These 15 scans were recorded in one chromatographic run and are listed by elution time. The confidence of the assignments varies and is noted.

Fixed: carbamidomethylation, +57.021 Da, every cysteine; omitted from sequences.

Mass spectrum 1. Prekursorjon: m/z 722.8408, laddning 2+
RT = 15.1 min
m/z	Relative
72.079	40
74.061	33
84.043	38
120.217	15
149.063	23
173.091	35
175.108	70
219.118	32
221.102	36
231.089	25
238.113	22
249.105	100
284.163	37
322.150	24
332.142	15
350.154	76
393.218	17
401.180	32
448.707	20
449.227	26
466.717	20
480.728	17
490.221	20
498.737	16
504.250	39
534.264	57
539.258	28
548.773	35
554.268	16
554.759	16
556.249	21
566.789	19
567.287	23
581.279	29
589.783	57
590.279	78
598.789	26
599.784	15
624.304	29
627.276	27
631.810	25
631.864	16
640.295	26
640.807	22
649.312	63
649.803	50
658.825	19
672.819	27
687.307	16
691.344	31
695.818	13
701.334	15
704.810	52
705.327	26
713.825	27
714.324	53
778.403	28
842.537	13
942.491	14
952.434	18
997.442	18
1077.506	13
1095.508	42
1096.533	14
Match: ATM[Oxidation]VHTHTTVTTE, probability 0.99
Assignments: y2 249.105, y3 350.154, y4 449.227, b2 173.091, b5 556.249, b9++ 498.737, b10 1095.508, b11++ 598.789, b12++ 649.312, y3-H2O 332.142, y10-H2O++ 554.268, b4-H2O 401.180, b10-H2O 1077.506, b10-H2O++ 539.258, b11-H2O++ 589.783, parent-H2O++ 713.825, parent-NH3++ 714.324, immonium V 72.079, immonium T 74.061, immonium E-H2O 84.043, b11-H2O++ isotope 590.279

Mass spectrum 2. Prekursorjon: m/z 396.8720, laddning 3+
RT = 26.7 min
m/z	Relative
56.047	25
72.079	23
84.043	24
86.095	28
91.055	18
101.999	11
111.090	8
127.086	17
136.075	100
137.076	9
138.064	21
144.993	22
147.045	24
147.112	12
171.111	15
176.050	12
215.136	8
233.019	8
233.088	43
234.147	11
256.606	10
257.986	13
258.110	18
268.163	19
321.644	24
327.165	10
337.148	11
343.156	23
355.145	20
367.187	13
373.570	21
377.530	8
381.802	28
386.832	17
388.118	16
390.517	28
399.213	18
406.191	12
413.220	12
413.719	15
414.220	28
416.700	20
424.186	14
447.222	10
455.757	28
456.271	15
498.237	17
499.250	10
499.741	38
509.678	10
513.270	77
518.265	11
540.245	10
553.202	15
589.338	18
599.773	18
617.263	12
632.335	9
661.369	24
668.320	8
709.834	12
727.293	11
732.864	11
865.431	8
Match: YDLHASGAQVK, probability 0.98
Assignments: y1 147.112, y6 589.338, y8++ 399.213, y9++ 455.757, y10++ 513.270, immonium V 72.079, immonium Q-NH3 84.043, immonium L/I 86.095, immonium Y 136.075

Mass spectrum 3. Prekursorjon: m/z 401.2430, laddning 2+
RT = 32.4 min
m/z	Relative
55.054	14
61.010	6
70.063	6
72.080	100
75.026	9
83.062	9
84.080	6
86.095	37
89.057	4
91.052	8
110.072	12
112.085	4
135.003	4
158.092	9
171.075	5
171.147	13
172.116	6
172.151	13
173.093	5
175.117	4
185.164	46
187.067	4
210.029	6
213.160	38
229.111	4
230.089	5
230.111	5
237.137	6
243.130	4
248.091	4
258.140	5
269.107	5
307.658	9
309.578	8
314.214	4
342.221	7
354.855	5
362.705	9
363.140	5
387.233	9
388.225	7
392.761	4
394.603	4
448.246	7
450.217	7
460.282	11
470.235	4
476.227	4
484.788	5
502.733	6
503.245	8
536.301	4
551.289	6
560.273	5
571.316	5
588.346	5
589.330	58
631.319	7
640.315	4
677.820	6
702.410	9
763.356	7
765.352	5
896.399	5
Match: VLETLAR, probability 0.90
Assignments: y1 175.117, y4 460.282, y5 589.330, y6 702.410, b2 213.160, y1-NH3 158.092, y5-H2O 571.316, a2 185.164, a3 314.214, immonium V 72.080, immonium L/I 86.095, immonium R-NH3 112.085

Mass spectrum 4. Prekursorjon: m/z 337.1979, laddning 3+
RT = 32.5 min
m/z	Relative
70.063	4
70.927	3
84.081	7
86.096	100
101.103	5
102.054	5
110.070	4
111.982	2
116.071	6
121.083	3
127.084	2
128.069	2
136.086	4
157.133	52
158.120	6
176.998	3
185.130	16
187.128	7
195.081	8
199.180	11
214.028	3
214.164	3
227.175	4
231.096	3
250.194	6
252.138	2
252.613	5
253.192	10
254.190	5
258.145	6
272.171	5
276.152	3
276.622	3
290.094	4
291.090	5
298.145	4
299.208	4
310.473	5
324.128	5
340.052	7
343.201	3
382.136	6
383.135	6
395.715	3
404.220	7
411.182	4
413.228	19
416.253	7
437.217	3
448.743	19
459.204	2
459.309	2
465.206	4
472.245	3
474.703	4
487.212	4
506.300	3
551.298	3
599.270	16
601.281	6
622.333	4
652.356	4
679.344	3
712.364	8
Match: LALIAHDEK, probability 0.90
Assignments: y2 276.152, y5 599.270, y6 712.364, y7++ 413.228, y8++ 448.743, b2 185.130, y2-H2O 258.145, y7-H2O++ 404.220, a2 157.133, internal LI-CO 199.180, internal LI 227.175, internal AHD 324.128, internal HDE 382.136, immonium K-NH3 84.081, immonium L/I 86.096, immonium E 102.054, immonium H 110.070

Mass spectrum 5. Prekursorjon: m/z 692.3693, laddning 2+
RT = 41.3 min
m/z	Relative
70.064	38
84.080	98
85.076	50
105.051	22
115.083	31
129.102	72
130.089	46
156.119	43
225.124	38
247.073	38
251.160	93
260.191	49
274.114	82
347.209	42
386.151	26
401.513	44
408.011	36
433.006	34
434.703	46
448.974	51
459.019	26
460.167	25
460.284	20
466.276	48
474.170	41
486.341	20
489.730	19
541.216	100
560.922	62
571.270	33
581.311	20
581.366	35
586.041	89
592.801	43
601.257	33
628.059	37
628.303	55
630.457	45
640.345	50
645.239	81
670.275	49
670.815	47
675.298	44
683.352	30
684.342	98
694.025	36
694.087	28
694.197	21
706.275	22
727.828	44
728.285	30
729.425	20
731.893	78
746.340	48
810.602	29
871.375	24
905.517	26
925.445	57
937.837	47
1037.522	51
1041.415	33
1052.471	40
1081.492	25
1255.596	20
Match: KAFLEVDDYKR, probability 0.90
Assignments: y3 466.276, y4 581.311, y8 1037.522, y9++ 592.801, b3 347.209, b4 460.284, parent-H2O++ 683.352, immonium K-NH3 84.080

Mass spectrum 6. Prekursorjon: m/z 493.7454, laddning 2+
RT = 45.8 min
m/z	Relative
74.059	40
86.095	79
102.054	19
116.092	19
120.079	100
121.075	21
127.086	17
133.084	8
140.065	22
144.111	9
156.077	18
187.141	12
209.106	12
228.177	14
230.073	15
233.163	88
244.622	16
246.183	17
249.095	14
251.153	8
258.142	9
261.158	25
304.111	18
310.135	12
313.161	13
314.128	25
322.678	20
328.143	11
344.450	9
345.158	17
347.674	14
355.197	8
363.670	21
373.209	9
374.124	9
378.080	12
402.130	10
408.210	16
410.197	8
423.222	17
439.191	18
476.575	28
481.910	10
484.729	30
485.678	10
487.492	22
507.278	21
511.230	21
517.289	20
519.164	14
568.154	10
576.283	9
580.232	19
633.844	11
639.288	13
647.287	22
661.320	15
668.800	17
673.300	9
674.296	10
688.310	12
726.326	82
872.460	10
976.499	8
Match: FISTDFEK, probability 0.80
Assignments: y3 423.222, y5 639.288, y6 726.326, y6++ 363.670, b2 261.158, y2-H2O 258.142, a2 233.163, internal STD 304.111, immonium T 74.059, immonium L/I 86.095, immonium E 102.054, immonium F 120.079

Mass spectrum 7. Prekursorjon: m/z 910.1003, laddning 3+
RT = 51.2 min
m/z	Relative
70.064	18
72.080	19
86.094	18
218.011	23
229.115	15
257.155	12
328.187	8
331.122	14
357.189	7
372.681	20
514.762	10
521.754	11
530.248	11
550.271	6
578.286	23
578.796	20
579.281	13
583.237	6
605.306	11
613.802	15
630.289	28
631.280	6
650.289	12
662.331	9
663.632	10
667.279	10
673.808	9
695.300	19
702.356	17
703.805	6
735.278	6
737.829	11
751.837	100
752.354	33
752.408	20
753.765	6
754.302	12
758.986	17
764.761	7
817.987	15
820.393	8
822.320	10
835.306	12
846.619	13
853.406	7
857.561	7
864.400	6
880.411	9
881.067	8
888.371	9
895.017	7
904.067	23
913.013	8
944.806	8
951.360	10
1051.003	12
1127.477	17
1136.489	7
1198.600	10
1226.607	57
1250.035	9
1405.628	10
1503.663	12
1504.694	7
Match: GDRDSGAIVVGAGAPPPGTHGNDWGPDR, probability 0.60
Assignments: y5 630.289, y13 1405.628, y14++ 751.837, b13++ 578.286, b14 1226.607, b14++ 613.802, b15++ 662.331, y10-H2O 1136.489, b9-H2O 853.406, b14-NH3++ 605.306, b16-NH3++ 702.356, a14 1198.600, internal DSGA 331.122, immonium P 70.064, immonium V 72.080, immonium L/I 86.094

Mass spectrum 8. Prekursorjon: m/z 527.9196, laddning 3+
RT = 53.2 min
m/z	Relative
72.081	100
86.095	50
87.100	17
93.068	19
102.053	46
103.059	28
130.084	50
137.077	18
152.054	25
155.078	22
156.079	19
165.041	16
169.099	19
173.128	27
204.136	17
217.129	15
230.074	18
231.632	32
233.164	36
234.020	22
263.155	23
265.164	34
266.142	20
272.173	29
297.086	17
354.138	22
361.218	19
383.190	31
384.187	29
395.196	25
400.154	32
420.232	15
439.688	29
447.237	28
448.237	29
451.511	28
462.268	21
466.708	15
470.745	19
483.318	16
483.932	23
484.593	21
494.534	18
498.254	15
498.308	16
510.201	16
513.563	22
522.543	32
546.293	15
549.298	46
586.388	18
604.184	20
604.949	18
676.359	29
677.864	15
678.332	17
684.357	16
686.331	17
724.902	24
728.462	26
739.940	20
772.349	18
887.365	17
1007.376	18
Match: IFGDLDNEESTVSR, probability 0.90
Assignments: y3 361.218, y4 462.268, y5 549.298, y6 678.332, b5 546.293, y7-H2O++ 395.196, b8-NH3 887.365, a2 233.164, immonium V 72.081, immonium L/I 86.095

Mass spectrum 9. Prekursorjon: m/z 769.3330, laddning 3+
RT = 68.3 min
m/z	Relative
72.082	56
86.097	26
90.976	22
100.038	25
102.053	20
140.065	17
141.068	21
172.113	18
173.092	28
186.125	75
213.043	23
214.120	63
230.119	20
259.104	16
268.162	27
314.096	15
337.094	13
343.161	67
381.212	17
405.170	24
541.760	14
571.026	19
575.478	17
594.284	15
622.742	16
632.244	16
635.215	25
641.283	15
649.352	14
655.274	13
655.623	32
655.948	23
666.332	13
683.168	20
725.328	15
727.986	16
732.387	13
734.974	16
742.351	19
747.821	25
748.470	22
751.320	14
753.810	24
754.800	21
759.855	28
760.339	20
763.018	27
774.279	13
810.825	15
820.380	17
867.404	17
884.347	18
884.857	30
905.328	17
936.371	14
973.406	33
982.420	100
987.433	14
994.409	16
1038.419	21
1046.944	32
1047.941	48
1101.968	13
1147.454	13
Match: NVEPVFDSGVDHFEVDDDDR, probability 0.90
Assignments: y3 405.170, y5 635.215, y9 1147.454, y14++ 810.825, y15++ 884.347, y17++ 982.420, y18++ 1046.944, b2 214.120, b3 343.161, y10-H2O++ 622.742, y17-H2O++ 973.406, y18-NH3++ 1038.419, a2 186.125, immonium V 72.082, immonium E 102.053

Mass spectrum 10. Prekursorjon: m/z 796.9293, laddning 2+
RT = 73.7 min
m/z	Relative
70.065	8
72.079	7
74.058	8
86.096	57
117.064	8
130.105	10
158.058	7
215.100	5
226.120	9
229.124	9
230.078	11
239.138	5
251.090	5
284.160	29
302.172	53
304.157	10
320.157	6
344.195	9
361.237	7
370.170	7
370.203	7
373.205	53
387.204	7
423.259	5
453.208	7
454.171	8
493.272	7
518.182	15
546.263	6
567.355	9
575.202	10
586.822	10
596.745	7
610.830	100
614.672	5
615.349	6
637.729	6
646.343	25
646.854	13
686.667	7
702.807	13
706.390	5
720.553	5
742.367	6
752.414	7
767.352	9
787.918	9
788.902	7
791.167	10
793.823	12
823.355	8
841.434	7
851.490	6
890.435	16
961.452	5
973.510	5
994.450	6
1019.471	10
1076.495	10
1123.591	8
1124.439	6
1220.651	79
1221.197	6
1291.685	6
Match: TSLAPGSQVVTEYLK, probability 0.90
Assignments: y3 423.259, y6 752.414, y7 851.490, y10 1123.591, y11 1220.651, y11++ 610.830, y12 1291.685, y12++ 646.343, b3 302.172, b4 373.205, b8 742.367, b9 841.434, b3-H2O 284.160, parent-H2O++ 787.918, internal PGSQ 370.170, immonium P 70.065, immonium V 72.079, immonium L/I 86.096

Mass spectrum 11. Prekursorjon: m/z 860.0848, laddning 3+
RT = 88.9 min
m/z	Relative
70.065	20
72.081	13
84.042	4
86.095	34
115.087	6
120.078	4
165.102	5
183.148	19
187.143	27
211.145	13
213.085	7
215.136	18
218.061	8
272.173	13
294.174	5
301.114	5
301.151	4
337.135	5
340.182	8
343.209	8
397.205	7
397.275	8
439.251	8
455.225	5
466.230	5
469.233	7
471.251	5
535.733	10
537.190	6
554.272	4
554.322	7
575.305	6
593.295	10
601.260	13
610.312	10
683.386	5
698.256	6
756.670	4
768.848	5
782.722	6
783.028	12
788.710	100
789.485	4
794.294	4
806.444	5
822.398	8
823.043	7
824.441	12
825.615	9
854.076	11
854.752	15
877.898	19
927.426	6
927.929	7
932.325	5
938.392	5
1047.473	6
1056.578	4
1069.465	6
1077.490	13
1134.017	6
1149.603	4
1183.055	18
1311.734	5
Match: LTPIEGNVPDLIDMPEGCHFAPR, probability 0.90
Assignments: y2 272.173, y3 343.209, y9++ 535.733, y10++ 601.260, y15++ 877.898, y16++ 927.426, y19++ 1077.490, y20++ 1134.017, b2 215.136, b5 554.322, b8 824.441, b11 1149.603, y5-NH3 610.312, b3-H2O 294.174, b8-H2O 806.444, a2 187.143, parent-H2O+++ 854.076, internal EGN 301.114, internal PIE 340.182, internal PIEG 397.205, internal PDLI 439.251, immonium P 70.065, immonium V 72.081, immonium L/I 86.095, immonium F 120.078, y16++ isotope 927.929

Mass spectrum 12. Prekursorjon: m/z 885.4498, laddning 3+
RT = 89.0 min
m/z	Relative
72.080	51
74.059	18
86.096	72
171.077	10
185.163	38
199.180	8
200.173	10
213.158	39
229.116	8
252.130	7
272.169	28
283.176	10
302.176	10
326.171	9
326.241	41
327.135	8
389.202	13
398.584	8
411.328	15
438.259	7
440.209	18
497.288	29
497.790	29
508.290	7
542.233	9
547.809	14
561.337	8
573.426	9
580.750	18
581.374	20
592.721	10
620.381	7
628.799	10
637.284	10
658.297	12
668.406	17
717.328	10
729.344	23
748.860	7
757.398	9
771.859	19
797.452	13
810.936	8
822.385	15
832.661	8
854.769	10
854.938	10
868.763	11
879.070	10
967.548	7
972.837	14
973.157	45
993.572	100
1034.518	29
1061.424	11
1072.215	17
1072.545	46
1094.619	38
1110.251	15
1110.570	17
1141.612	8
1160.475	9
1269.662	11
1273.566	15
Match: AGSIEEAAGCDVLSTVTPVESPIVPR, probability 0.90
Assignments: y2 272.169, y5 581.374, y6 668.406, y7 797.452, y9 993.572, y9++ 497.288, y10 1094.619, y10++ 547.809, b7 658.297, b8 729.344, b11 1061.424, b12 1160.475, b13 1273.566, b5-H2O 440.209, internal PVE 326.171, internal STVT 389.202, immonium V 72.080, immonium T 74.059, immonium L/I 86.096, y9++ isotope 497.790

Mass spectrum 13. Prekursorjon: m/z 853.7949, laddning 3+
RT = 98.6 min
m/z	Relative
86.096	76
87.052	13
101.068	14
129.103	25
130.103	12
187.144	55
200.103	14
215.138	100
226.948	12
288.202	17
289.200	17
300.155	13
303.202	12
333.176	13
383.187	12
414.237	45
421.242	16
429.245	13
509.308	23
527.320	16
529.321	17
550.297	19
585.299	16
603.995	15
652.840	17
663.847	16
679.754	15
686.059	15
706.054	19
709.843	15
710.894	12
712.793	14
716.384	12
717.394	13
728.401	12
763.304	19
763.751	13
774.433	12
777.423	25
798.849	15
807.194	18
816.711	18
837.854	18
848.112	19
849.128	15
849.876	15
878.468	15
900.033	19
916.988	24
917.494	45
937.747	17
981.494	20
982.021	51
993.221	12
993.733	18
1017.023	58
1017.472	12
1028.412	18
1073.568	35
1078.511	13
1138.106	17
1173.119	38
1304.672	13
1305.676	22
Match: TIAQLAEATDLKPETVTGAVFDLR, probability 0.90
Assignments: y2 288.202, y4 550.297, y7 777.423, y8 878.468, y12 1304.672, y12++ 652.840, y17++ 916.988, y18++ 981.494, y19++ 1017.023, y20++ 1073.568, y22++ 1173.119, b2 215.138, b4 414.237, b5 527.320, b5-H2O 509.308, a2 187.144, parent-NH3+++ 848.112, internal AQ 200.103, immonium L/I 86.096, y17++ isotope 917.494

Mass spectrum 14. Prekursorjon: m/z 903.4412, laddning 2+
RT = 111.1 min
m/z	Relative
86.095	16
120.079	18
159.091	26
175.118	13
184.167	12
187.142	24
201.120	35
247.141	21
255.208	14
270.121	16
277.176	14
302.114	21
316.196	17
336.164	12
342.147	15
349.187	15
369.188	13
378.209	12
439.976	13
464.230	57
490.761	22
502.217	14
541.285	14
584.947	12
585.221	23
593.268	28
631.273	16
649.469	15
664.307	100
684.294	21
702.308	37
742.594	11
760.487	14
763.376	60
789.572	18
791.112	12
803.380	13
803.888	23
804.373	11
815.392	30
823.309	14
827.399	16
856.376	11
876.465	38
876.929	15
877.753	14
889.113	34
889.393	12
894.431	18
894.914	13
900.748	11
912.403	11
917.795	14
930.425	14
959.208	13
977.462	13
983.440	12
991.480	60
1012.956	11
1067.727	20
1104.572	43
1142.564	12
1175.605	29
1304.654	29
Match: VTWDEALDLVAEGMTR, probability 0.99
Assignments: y1 175.118, y4 464.230, y5 593.268, y6 664.307, y7 763.376, y8 876.465, y9 991.480, y10 1104.572, y11 1175.605, y12 1304.654, y14++ 803.380, b2 201.120, b5 631.273, b6 702.308, b7 815.392, b8 930.425, b10 1142.564, b3-H2O 369.188, b6-H2O 684.294, b8-H2O 912.403, parent-H2O++ 894.431, parent-NH3++ 894.914, internal WD 302.114, immonium L/I 86.095, immonium W 159.091, y14++ isotope 803.888

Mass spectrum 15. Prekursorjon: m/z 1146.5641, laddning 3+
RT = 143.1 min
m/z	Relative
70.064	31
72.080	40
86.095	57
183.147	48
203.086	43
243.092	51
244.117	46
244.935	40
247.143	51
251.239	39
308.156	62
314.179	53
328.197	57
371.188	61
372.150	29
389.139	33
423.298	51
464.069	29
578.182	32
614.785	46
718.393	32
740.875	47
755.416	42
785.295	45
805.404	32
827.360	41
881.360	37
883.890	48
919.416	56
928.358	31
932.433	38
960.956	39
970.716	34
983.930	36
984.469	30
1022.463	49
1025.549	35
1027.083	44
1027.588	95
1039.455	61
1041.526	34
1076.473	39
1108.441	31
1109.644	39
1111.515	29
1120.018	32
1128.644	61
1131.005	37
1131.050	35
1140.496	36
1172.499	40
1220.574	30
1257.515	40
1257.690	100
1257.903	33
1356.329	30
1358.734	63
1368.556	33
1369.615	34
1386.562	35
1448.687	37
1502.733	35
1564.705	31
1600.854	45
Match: AMSGSSGGGFSLMSEPLGLAEITETPLVLVEAMR, probability 0.90
Assignments: y6 718.393, y9 1027.588, y10 1128.644, y11 1257.690, y12 1358.734, y14 1600.854, b2 203.086, b12 1039.455, b14 1257.515, b15 1386.562, b15-H2O 1368.556, internal PLVL 423.298, immonium P 70.064, immonium V 72.080, immonium L/I 86.095

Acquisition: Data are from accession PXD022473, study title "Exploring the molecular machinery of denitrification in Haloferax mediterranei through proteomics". The specimen is from Haloferax mediterranei ATCC 33500. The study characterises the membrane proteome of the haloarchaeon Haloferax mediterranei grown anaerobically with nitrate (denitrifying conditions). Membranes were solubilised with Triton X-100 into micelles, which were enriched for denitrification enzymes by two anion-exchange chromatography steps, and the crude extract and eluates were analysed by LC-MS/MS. Digestion enzyme: trypsin. Peptides were fragmented with CID.